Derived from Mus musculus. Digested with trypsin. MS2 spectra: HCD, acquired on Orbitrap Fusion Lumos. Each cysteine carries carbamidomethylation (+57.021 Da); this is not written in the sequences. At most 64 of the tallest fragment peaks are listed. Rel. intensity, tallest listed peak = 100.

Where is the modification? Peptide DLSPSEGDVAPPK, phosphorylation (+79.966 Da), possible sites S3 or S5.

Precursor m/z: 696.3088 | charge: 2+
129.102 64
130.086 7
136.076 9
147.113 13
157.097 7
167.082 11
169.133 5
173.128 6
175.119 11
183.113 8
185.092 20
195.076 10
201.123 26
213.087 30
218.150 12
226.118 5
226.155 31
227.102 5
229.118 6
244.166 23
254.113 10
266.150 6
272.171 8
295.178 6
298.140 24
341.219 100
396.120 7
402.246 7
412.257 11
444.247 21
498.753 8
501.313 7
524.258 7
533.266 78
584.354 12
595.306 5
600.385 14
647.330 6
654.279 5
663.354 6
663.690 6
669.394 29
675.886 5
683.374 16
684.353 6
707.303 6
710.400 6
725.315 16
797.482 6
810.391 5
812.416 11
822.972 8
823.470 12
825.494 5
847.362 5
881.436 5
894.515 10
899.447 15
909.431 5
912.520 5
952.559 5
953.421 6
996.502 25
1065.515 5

When tested against y10 2+ at 498.753, y9 at 899.447 and y10 at 996.502, the placement at S3 holds and the placement at S5 does not. Assigned site S3: DLS[+79.9663]PSEGDVAPPK.

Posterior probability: 99%
Ion assignments:
129.102: y1-H2O
130.086: y1-NH3
147.113: y1
157.097: internal-PS-CO
167.082: internal-PS-H2O
185.092: internal-PS
201.123: a2
226.155: y2-H2O
229.118: b2
244.166: y2
266.150: internal-APP
298.140: b3-H3PO4
341.219: y3
396.120: b3
412.257: y4
498.753: y10 2+
533.266: y11-H3PO4 2+
683.374: y7
812.416: y8
881.436: y9-H2O
899.447: y9
953.421: b10-H3PO4
996.502: y10
1065.515: y11-H3PO4